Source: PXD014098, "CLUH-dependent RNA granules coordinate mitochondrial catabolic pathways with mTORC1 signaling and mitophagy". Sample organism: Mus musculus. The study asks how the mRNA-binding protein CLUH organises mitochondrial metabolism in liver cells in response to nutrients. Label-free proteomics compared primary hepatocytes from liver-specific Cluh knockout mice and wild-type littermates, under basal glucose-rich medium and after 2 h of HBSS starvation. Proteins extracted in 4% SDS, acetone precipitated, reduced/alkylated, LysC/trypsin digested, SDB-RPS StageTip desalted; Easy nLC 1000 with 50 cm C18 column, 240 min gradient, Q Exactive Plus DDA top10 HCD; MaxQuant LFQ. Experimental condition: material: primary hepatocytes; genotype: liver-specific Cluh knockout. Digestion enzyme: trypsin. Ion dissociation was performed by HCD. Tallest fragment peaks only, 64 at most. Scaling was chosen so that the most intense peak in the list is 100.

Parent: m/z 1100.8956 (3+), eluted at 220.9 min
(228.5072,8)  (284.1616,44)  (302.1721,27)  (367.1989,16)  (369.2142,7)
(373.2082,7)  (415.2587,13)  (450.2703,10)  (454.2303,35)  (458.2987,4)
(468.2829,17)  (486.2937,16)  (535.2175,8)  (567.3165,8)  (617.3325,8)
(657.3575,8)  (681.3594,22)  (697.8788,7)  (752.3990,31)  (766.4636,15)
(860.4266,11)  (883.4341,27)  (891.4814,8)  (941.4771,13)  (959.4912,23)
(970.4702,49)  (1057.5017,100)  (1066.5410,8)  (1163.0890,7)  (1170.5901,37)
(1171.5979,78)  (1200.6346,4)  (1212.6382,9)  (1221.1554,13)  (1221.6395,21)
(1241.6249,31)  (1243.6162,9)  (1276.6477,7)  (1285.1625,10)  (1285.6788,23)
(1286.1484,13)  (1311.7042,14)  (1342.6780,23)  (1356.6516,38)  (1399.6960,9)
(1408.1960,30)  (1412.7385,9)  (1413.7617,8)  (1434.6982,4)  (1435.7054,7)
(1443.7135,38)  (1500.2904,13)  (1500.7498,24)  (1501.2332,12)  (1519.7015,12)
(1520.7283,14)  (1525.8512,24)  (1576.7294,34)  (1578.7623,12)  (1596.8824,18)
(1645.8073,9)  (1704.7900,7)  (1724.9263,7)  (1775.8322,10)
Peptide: TTVLAMDQVPRVTIAQGYDALSSMANISGYK (0.99)
Formula: C143H234N38O47S2
Calculated mass: 3299.6530 Da
Precursor error: +3.6 ppm
Share of listed intensity explained: 78%
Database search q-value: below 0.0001
Source protein: NAD(P) transhydrogenase, mitochondrial (Nnt, Q61941)
Position in protein: 172-202
Species: Mus musculus
Observed mass: 3299.665 Da
Assigned peaks:
284.1616	y5^2+
302.1721	b3
367.1989	y3
415.2587	b4
454.2303	y4
458.2987	a5
468.2829	b5-H2O
486.2937	b5
567.3165	y5
617.3325	b6
681.3594	y6
697.8788	b13-H2O^2+
752.3990	y7
860.4266	b8
883.4341	y8
891.4814	b17^2+
941.4771	b9-H2O
959.4912	b9
970.4702	y9
1057.5017	y10
1163.0890	y22-NH3^2+
1170.5901	y11
1171.5979	y22^2+
1212.6382	b11
1241.6249	y12
1276.6477	y24-NH3^2+
1285.1625	y24^2+
1311.7042	b12
1342.6780	y25^2+
1356.6516	y13
1399.6960	y26-NH3^2+
1408.1960	y26^2+
1434.6982	y27-H2O^2+
1443.7135	y27^2+
1519.7015	y14
1525.8512	b14
1576.7294	y15
1596.8824	b15
1704.7900	y16
1724.9263	b16
1775.8322	y17